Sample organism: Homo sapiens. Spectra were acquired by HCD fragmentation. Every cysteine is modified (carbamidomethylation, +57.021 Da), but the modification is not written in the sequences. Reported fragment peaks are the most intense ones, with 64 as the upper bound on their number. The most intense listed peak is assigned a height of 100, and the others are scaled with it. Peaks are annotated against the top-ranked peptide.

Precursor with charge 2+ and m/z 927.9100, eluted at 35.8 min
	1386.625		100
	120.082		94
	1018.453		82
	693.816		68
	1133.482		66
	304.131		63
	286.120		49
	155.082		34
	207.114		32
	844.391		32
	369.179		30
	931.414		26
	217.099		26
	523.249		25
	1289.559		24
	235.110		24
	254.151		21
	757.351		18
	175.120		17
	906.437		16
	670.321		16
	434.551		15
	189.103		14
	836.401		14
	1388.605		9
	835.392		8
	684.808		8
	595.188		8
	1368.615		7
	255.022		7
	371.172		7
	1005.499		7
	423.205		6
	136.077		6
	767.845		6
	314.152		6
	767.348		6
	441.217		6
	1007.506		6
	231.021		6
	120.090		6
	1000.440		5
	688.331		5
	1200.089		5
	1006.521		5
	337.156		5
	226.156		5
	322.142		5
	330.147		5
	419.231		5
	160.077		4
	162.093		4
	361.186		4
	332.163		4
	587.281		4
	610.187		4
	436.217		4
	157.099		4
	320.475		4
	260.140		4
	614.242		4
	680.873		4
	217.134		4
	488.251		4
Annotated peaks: y14+ = 1386.63 | imm(F) = 120.08 | y10+ = 1018.45 | y14++ = 693.82 | y11+ = 1133.48 | b3-H2O+ = 304.13 | internal-PG = 155.08 | a2+ = 207.11 | y8+ = 844.39 | internal-PGVD = 369.18 | y9+ = 931.41 | b2-H2O+ = 217.10 | y5+ = 523.25 | y13+ = 1289.56 | b2+ = 235.11 | internal-PGV = 254.15 | y7+ = 757.35 | y1+ = 175.12 | y6+ = 670.32 | y14-H2O++ = 684.81 | y14-H2O+ = 1368.62 | y15++ isotope = 767.85 | y15++ = 767.35 | y10-H2O+ = 1000.44 | b3+ = 322.14 | y3-NH3+ = 332.16 | y4+ = 436.22 | internal-GV = 157.10
Assignment: FSSFPGVDSSSSFSSSSR
Confidence: 90%
PTMs: none | Molecular formula: C79H115N21O31 | Calculated mass: 1853.8068 Da | Source protein: Olfactomedin-4 (OLFM4, Q6UX06) | Species: Homo sapiens | Precursor neutral mass: 1853.805 Da | Order taken from the database: F1-S2, G6-V7